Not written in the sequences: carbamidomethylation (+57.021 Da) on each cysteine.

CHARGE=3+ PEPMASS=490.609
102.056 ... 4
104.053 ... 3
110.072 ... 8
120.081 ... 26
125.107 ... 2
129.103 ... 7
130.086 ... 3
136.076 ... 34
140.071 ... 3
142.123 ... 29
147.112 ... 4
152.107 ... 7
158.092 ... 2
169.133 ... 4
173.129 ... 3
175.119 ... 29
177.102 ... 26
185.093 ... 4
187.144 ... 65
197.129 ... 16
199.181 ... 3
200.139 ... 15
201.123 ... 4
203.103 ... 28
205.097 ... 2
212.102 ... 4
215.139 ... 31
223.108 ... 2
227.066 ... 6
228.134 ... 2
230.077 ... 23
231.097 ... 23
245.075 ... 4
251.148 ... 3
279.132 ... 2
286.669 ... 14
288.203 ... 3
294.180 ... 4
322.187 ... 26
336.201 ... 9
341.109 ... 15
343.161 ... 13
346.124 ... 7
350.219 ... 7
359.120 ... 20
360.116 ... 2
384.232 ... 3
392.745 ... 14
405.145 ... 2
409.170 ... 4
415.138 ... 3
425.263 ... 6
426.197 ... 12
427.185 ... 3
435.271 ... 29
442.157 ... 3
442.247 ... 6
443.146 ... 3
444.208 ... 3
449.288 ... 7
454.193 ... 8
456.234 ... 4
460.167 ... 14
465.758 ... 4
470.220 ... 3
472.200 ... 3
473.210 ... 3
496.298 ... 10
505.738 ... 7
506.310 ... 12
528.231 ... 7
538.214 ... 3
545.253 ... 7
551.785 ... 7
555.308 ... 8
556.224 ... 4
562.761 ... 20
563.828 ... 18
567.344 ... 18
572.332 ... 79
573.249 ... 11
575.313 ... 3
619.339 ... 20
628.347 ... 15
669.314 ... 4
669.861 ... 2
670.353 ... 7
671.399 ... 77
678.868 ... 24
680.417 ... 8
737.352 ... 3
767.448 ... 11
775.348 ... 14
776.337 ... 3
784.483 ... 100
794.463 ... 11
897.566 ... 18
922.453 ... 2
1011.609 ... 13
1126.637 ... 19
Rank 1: ITQ(+0.98)DNILVHIFR
P(correct): 99%
PTMs: deamidation on Q3
Monoisotopic mass: 1468.8038 Da
Matched intensity: 70%
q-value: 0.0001
Source protein: Uncharacterized protein (PSYICH_LOCUS2143, A0A9P0CI49)
Protein's organism: Psylliodes chrysocephalus
Ions assigned:
  784.48 y6
  572.33 y4
  671.40 y5
  187.14 a2
  215.14 b2
  435.27 y3
  175.12 y1
  203.10 int(TQ(+0.98)-CO)
  322.19 y2
  120.08 imm(F)
  678.87 y11++
  230.08 int(DN)
  231.10 int(TQ(+0.98))
  619.34 y10-H2O++
  359.12 int(Q(+0.98)DN)
  1126.64 y9
  897.57 y7
  563.83 y9++
  197.13 b2-H2O
  200.14 int(NI-CO)
  628.35 y10++
  392.75 y6++
  460.17 int(TQ(+0.98)DN)
  286.67 y4++
  343.16 int(DNI)
  1011.61 y8
  506.31 y8++
  573.25 b5
  336.20 y5++
  110.07 imm(H)
  555.31 y4-NH3
  449.29 y7++
  545.25 a5
  346.12 int(TQ(+0.98)D)
  670.35 y11-NH3++
  350.22 int(LVH)
  556.22 b5-NH3
  245.08 int(Q(+0.98)D)
  669.31 b6-NH3
  251.15 int(HI)
  384.23 y6-NH3++
  228.13 int(NI)
  669.86 y11-H2O++
  158.09 y1-NH3

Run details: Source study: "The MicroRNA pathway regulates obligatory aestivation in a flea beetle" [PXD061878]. organism=Psylliodes chrysocephalus. Conditions of this sample: material: whole body, adult females (pool of 4). Digestion was done with trypsin. Instrument and fragmentation method: Q Exactive, HCD.